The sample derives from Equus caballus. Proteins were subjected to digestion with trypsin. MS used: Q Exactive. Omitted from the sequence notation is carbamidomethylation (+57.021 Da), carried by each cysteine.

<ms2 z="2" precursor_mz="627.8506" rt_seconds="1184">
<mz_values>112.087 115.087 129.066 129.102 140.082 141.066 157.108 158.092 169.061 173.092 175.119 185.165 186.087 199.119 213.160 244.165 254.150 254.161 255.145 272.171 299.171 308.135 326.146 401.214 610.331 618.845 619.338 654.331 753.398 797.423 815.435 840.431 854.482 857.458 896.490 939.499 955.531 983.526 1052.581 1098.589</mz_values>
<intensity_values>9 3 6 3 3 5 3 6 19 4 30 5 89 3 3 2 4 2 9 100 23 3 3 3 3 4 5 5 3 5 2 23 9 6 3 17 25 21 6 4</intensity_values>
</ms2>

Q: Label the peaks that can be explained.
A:
* 112.087 = R-NH3 immonium
* 157.108 = y1-H2O
* 158.092 = a2
* 169.061 = b2-NH3
* 175.119 = y1
* 185.165 = internal-IV-CO
* 186.087 = b2
* 213.160 = internal-IV
* 254.161 = y2-H2O
* 255.145 = y2-NH3
* 272.171 = y2
* 299.171 = b3
* 401.214 = y3
* 618.845 = precursor-H2O++
* 619.338 = precursor-NH3++
* 654.331 = y5-NH3
* 753.398 = y6-NH3
* 840.431 = y7-NH3
* 854.482 = b8
* 857.458 = y7
* 939.499 = y8-NH3
* 955.531 = a9
* 983.526 = b9
* 1052.581 = y9-NH3

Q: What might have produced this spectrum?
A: GQIVSVNREPR
Match probability: 0.99
Not ruled out: none found